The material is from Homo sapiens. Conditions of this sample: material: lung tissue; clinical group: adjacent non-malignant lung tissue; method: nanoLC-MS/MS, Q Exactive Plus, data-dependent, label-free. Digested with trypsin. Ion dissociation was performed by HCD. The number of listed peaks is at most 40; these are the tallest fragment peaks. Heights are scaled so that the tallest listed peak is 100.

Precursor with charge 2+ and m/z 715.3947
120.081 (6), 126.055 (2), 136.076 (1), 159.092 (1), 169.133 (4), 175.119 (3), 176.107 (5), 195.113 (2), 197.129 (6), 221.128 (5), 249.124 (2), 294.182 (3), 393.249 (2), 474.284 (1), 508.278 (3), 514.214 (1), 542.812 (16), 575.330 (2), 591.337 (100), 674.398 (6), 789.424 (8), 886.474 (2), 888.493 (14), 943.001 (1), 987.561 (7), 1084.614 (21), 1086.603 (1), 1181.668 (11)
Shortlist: {"FTPPVVN(+0.98)VTWLR": "almost certain"}
PTMs: deamidation on N7
Chemical formula: C69H104N16O17
Calculated mass: 1428.7765 Da
Error: -1.2 ppm
Intensity explained: 94%
Measured neutral mass: 1428.775 Da
Order not fixed by the main ion series: F1-T2, W10-L11
Peak labels: y10++ 591.337 | y9 1084.614 | y9++ 542.812 | y7 888.493 | y10 1181.668 | y6 789.424 | y8 987.561 | immonium F 120.081 | int. PV 197.129 | y5 674.398 | a2 221.128 | int. PV-CO 169.133 | y1 175.119 | int. PPV 294.182 | int. PPVVN(+0.98) 508.278 | b2 249.124 | int. PPVV 393.249 | int. PP 195.113 | y4 575.330 | y3 474.284 | immonium W 159.092